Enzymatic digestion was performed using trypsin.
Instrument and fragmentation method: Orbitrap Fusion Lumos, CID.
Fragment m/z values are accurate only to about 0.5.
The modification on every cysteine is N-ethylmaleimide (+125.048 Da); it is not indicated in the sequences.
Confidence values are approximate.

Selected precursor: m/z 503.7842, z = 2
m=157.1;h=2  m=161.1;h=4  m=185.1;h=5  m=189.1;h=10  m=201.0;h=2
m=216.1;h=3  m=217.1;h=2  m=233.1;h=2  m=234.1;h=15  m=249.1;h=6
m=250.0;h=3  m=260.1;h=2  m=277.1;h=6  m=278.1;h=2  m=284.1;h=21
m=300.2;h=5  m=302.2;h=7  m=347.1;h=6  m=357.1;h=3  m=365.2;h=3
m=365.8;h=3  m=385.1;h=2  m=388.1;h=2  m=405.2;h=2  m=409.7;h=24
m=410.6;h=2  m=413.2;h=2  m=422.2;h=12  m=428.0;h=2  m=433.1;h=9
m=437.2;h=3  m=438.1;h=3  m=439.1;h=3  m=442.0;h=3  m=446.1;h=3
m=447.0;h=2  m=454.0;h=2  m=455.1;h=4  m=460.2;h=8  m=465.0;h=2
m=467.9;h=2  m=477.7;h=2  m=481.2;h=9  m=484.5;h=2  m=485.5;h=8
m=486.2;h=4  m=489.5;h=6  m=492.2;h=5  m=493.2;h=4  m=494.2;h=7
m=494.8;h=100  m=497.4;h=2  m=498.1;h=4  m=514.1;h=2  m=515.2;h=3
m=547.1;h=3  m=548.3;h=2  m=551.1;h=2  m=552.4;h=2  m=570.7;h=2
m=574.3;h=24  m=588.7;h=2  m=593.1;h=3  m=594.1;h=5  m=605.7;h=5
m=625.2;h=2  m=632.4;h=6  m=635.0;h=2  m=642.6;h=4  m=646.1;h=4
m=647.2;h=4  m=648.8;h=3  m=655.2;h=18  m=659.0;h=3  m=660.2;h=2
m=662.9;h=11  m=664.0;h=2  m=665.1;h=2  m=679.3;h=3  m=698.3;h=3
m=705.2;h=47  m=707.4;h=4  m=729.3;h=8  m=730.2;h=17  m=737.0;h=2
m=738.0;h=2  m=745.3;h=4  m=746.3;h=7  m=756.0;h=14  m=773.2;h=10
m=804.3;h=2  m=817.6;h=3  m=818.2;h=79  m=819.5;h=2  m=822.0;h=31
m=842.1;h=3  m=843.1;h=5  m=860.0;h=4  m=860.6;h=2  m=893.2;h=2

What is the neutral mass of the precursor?
It comes to 1005.554 Da, via (m/z − 1.00728) × 2.

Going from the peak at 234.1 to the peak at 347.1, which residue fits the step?
For a gap of 113.0, the match is leucine or isoleucine (L/I), with residue mass 113.1.

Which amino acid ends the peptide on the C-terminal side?
That is lysine (K).

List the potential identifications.
1) STLMNLLSK (confidence 99%)

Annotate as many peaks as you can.
| m/z | ion |
|---|---|
| 234.1 | y2 |
| 347.1 | y3 |
| 574.3 | y5 |
| 705.2 | y6 |
| 818.2 | y7 |
| 409.7 | y7++ |
| 189.1 | b2 |
| 302.2 | b3 |
| 433.1 | b4 |
| 547.1 | b5 |
| 773.2 | b7 |
| 284.1 | b3-H2O |
| 494.8 | p-H2O++ |

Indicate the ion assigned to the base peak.
The annotation at m/z 494.8 is p-H2O++, which stands for the whole peptide after loss of water.